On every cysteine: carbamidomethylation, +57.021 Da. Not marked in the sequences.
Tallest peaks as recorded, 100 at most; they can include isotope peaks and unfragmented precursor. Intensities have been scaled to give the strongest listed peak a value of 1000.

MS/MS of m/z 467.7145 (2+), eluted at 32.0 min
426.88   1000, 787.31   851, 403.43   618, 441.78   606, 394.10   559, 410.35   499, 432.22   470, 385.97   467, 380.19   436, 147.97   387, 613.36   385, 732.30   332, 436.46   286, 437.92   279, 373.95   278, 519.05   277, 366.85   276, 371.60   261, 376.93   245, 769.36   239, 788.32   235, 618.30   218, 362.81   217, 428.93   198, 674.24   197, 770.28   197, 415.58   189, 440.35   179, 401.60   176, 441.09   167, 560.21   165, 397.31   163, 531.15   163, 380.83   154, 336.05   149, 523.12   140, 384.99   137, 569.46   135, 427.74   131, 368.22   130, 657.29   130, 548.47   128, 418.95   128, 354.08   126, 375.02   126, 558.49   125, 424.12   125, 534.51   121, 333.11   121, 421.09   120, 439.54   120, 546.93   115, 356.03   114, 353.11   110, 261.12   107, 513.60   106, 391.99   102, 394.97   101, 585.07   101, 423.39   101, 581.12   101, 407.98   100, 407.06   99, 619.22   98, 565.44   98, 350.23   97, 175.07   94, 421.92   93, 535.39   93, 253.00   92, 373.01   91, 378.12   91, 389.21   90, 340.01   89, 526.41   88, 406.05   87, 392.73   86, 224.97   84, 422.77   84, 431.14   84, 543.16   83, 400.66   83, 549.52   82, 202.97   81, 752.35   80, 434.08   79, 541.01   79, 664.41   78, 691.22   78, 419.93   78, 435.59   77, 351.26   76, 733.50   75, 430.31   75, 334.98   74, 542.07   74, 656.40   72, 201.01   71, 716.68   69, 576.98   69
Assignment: DSNSRNLE [99%]
Mods: none
Calculated mass: 933.4152 Da
Error: -0.8 ppm
From protein: Methylthioribose-1-phosphate isomerase (mri1, O60185)
Precursor neutral mass: 933.414 Da
Peak identities:
mz,ion
787.31,b7
394.10,b7^2+
410.35,y7^2+
147.97,y1
732.30,y6
788.32,b7 isotope
618.30,y5
674.24,b6
560.21,b5
531.15,y4
261.12,y2
619.22,y5 isotope
175.07,a2
543.16,b5-17
202.97,b2

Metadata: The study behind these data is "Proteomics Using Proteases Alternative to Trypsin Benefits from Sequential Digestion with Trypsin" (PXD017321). Organism: Schizosaccharomyces pombe OY26. Mass spectrometer LTQ Orbitrap Elite, fragmentation CID. Fragment masses are of low resolution, good to about 0.5 m/z.